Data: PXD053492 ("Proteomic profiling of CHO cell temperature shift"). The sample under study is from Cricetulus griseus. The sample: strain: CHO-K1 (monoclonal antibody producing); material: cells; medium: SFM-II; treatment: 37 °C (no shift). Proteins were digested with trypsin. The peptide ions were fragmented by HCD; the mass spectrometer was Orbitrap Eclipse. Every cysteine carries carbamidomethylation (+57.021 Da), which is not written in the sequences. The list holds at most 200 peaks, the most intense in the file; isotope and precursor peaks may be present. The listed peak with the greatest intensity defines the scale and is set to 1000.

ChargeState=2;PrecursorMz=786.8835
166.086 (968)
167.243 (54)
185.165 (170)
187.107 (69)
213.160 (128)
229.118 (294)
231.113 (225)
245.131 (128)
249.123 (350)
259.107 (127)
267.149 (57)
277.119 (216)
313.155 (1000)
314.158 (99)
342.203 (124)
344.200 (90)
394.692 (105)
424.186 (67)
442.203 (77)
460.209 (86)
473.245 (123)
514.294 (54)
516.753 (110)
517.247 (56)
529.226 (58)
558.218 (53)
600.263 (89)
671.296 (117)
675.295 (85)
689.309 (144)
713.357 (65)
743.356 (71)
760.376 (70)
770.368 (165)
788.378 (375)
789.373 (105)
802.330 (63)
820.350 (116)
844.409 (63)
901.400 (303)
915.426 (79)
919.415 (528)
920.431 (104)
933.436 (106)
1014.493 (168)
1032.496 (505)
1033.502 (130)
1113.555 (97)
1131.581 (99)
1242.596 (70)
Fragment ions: y_1+ = 166.09, internal LV-CO = 185.17, b_2+ = 187.11, internal LV = 213.16, internal VE = 229.12, internal LM = 245.13, internal EF-CO = 249.12, internal EF-H2O = 259.11, internal EF = 277.12, y_2+ = 313.16, y_2+ iso1 = 314.16, internal LVE = 342.20, internal MLV = 344.20, y_3-H2O+ = 424.19, y_3+ = 442.20, b_5+ = 460.21, internal MLVE = 473.25, b_6-H2O+ = 529.23, b_7-H2O+ = 600.26, b_8+ = 675.30, b_9-H2O+ = 770.37, b_10-H2O+ = 901.40, b_10+ = 919.42, b_11-H2O+ = 1014.49, b_11+ = 1032.50, b_11+ iso1 = 1033.50, y_10+ = 1113.56, b_12+ = 1131.58, b_13-H2O+ = 1242.60
Candidate peptides:
  VSDTGSAGLMLVEFF: 99%
Mods: none; Calculated monoisotopic mass: 1571.7541 Da; Precursor error: -1.1 ppm; Intensity explained: 75%; Bonds covered: 8 of 14; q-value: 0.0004; Observed mass: 1571.752 Da; Termini: one end was not made by the enzyme; Order taken from the database: V1-S2, D3-G5, S6-G8, L9-M10